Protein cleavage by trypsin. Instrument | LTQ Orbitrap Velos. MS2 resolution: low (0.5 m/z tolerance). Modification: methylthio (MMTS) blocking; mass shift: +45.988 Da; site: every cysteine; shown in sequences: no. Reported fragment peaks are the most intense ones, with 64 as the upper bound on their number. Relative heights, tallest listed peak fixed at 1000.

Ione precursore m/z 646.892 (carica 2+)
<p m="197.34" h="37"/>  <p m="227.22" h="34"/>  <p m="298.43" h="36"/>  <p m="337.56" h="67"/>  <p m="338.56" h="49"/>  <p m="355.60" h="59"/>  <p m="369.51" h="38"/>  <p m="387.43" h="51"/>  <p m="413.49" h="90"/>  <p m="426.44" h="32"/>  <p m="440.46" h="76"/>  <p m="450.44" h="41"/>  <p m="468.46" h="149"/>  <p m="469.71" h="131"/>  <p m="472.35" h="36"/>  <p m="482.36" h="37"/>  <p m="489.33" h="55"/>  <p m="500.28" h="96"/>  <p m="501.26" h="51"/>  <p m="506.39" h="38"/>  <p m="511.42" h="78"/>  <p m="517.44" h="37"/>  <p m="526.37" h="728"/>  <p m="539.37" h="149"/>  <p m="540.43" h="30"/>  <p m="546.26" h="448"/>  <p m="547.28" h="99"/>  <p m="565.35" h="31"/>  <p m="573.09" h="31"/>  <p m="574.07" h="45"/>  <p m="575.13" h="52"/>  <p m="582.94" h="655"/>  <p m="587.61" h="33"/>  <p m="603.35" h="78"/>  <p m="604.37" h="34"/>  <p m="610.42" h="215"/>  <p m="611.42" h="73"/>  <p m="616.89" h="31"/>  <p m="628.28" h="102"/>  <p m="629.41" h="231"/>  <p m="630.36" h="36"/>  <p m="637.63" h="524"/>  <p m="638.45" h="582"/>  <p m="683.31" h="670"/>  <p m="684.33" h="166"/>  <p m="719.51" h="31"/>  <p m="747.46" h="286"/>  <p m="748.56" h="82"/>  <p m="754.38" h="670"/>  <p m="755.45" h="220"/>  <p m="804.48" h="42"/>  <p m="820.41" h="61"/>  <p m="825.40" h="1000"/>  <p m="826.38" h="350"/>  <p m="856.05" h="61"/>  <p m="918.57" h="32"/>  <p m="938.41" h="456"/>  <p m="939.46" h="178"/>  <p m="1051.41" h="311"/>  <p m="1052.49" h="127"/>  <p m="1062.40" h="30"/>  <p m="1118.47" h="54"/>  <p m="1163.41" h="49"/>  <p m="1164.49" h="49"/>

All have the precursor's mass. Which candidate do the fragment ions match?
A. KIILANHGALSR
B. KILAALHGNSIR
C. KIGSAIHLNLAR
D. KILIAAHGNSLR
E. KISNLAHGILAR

Select D (KILIAAHGNSLR).

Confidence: 99%
Explained peaks:
y8	825.40
y10^2	526.37
y6	683.31
y7	754.38
y11^2	582.94
precursor-H2O^2	637.63
y9	938.41
y5	546.26
y8+i	826.38
y10	1051.41
b7	747.46
y7+i	755.45
b6	610.42
y9+i	939.46
y6+i	684.33
b5	539.37
b4	468.46
y9^2	469.71
y10+i	1052.49
y5+i	547.28
y8^2	413.49
b7+i	748.56
a5	511.42
a4	440.46
b6+i	611.42
y4	489.33
b8	804.48
b4-H2O	450.44
b9	918.57
a7	719.51
b5+i	540.43